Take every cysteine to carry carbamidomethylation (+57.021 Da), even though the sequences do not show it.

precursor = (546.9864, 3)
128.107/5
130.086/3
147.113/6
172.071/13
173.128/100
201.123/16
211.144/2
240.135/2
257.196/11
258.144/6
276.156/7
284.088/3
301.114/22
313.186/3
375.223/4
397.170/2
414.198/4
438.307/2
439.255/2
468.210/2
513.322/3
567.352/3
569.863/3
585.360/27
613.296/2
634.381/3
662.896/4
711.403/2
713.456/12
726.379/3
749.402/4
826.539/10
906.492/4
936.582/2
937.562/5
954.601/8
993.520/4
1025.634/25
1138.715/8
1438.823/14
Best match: TVNGEIAQLKPLVEK (99%)
Formula: C73H127N19O23
Calculated mass: 1637.9352 Da
Mass error: +1.3 ppm
Intensity explained: 87%
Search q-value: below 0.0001
Organism: Sordaria macrospora
Observed mass: 1637.937 Da
Explained peaks:
128.107/5 "?"
130.086/3 "y(1)-NH3"
147.113/6 "y(1)"
172.071/13 "int(NG)"
173.128/100 "a(2)"
201.123/16 "b(2)"
211.144/2 "int(PL)"
240.135/2 "?"
257.196/11 "?"
258.144/6 "y(2)-H2O"
276.156/7 "y(2)"
284.088/3 "?"
301.114/22 "int(NGE)"
313.186/3 "int(IAQ)"
375.223/4 "y(3)"
397.170/2 "?"
414.198/4 "int(NGEI)"
438.307/2 "int(KPLV)"
439.255/2 "int(PLVE)"
468.210/2 "?"
513.322/3 "y(9)++"
567.352/3 "y(5)-H2O"
569.863/3 "y(10)++"
585.360/27 "y(5)"
613.296/2 "?"
634.381/3 "y(11)++"
662.896/4 "y(12)++"
711.403/2 "y(13)-NH3++"
713.456/12 "y(6)"
726.379/3 "?"
749.402/4 "?"
826.539/10 "y(7)"
906.492/4 "?"
936.582/2 "y(8)-H2O"
937.562/5 "?"
954.601/8 "y(8)"
993.520/4 "?"
1025.634/25 "y(9)"
1138.715/8 "y(10)"
1438.823/14 "y(13)"

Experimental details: The material is from Sordaria macrospora. Experimental condition: strain: R19027 (wild type); genotype: wild type; genome: PRJNA391581; material: mycelium; time: 7 days; medium: BMM liquid medium; method: trypsin digestion, pH 8. The digest was prepared with trypsin.